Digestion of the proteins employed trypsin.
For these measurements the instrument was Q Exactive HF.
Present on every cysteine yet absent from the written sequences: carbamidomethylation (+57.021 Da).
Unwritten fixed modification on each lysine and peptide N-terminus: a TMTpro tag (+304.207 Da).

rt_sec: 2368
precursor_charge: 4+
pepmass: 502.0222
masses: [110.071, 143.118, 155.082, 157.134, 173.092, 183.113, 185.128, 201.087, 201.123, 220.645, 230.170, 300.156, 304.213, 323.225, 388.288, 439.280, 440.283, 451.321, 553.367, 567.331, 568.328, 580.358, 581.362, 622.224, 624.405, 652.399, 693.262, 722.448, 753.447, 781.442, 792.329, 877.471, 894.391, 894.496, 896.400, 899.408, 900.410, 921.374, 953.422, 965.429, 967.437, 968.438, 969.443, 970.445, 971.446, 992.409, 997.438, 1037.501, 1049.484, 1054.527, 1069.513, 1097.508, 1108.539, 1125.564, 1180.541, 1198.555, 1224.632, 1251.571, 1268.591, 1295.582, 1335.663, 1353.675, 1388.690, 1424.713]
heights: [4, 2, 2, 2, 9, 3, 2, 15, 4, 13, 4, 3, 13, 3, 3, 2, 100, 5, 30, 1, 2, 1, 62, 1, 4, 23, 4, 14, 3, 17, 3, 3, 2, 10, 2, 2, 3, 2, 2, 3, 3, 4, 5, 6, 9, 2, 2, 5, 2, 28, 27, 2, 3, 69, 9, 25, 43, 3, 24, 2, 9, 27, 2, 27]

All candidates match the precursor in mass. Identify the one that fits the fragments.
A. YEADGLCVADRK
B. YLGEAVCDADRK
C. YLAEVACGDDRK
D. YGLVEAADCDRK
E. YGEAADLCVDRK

Option C. Matched b and y ions stand at 3 for A, 5 for B, 12 for C, 3 for D and 3 for E.

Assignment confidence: almost certain, 99%
Assigned peaks: 157.134 [int LA-CO], 173.092 [int AE-CO], 185.128 [int LA], 201.087 [int AE], 300.156 [int AEV], 304.213 [y2^2], 440.283 [a1], 451.321 [y1], 553.367 [a2], 581.362 [b2], 624.405 [a3], 652.399 [b3], 722.448 [y3], 753.447 [a4], 781.442 [b4], 877.471 [y5-NH3], 894.496 [y5], 1037.501 [y6-NH3], 1054.527 [y6], 1108.539 [y7-NH3], 1125.564 [y7], 1224.632 [y8], 1335.663 [y9-H2O], 1353.675 [y9], 1424.713 [y10]